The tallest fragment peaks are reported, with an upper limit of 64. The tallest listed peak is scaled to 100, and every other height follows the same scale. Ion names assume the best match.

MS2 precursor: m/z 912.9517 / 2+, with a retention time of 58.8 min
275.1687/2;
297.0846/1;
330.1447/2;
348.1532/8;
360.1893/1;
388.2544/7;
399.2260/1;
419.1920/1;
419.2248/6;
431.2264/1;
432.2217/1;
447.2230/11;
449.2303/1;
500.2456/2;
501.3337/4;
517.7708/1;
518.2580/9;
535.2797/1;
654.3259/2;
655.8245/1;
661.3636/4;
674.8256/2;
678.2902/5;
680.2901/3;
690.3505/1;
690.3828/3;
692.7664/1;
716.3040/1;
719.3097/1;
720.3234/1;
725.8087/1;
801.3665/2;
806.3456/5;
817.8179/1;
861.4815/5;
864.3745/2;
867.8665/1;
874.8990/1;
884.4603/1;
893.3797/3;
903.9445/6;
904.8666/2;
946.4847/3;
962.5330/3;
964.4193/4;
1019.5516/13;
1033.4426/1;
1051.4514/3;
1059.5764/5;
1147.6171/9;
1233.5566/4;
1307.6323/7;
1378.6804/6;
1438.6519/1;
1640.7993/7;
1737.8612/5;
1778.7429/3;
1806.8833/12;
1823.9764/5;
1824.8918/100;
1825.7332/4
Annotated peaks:
- 275.1687: y2
- 330.1447: b3-H2O
- 348.1532: b3
- 360.1893: internal PYV
- 388.2544: y3
- 419.2248: a4
- 431.2264: internal PYVA
- 447.2230: b4
- 500.2456: b5-H2O
- 501.3337: y4
- 518.2580: b5
- 654.3259: y11^2+
- 661.3636: y5
- 678.2902: b6
- 806.3456: b7
- 861.4815: y7
- 903.9445: parent-H2O^2+
- 962.5330: y8
- 964.4193: b9
- 1019.5516: y9
- 1033.4426: b10-H2O
- 1051.4514: b10
- 1147.6171: y10
- 1307.6323: y11
- 1378.6804: y12
- 1640.7993: y14
- 1737.8612: y15
- 1824.8918: parent
Hits:
1. SPYVAC(cam)QGTSLC(cam)ILQK (confidence 99%)
Error: -1.2 ppm; Bonds covered: 14 of 15; Order not fixed by the main ion series: Q15-K16

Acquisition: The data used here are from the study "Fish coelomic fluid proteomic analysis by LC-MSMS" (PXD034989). Protease for the digest: trypsin. Run on timsTOF Pro.